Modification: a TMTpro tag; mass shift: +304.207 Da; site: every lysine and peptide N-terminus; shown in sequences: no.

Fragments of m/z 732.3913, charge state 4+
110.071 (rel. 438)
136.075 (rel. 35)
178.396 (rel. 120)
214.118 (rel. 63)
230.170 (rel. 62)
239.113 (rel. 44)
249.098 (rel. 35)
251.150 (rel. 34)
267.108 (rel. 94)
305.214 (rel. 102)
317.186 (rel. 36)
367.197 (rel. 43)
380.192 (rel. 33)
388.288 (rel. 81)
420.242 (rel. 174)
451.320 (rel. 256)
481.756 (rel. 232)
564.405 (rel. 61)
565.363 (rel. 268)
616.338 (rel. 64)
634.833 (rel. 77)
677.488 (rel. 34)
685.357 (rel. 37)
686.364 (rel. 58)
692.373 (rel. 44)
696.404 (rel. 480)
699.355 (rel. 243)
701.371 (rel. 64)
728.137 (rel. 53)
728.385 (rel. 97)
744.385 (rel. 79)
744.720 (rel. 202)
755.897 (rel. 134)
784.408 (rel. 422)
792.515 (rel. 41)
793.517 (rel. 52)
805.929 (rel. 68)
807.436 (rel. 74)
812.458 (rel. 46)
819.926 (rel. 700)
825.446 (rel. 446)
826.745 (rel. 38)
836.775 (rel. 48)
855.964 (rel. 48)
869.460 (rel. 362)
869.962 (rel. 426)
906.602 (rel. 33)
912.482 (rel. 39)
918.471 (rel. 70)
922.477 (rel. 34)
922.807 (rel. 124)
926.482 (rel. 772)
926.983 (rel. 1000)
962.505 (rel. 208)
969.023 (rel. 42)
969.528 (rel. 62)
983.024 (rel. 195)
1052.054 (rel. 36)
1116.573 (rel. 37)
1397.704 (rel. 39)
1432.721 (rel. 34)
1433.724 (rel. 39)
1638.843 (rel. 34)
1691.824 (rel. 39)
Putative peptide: DGRPVYFEELGAVNLHEMNK
ID confidence: 0.99
Monoisotopic mass: 2925.5304 Da; Share of listed intensity explained: 85%; Backbone bonds with an ion: 14 of 19; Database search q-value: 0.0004; From protein: SEC14 cytosolic factor (SEC14, P24280); Location: 117-136
Peaks accounted for: b14²⁺ M+1 at 926.983, b14²⁺ at 926.482, b12²⁺ at 819.926, y3 at 696.404, y4 at 825.446, Imm-H at 110.071, b13²⁺ M+1 at 869.962, b11²⁺ at 784.408, b13²⁺ at 869.460, y2 at 565.363, y1 at 451.320, b9²⁺ at 699.355, y5²⁺ at 481.756, y5 at 962.505, b17³⁺ M+1 at 744.720, b15²⁺ at 983.024, b1 at 420.242, b10²⁺ at 755.897, cleaved tag at 305.214, precursor-NH3⁴⁺ M+1 at 728.385, internal HE at 267.108, b17³⁺ at 744.385, b8²⁺ at 634.833, y4-H2O at 807.436, b3-NH3 at 616.338, b16³⁺ at 701.371, internal VN at 214.118, precursor-NH3⁴⁺ at 728.137, b5-NH3 at 812.458, internal HE-CO at 239.113, b9 at 1397.704, b3²⁺ at 317.186, internal HE-H2O at 249.098, Imm-Y at 136.075, b12 at 1638.843, internal LH at 251.150, internal LHE at 380.192

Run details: The sample was obtained from Saccharomyces cerevisiae. Digestion protease: trypsin. Ion dissociation was performed by HCD.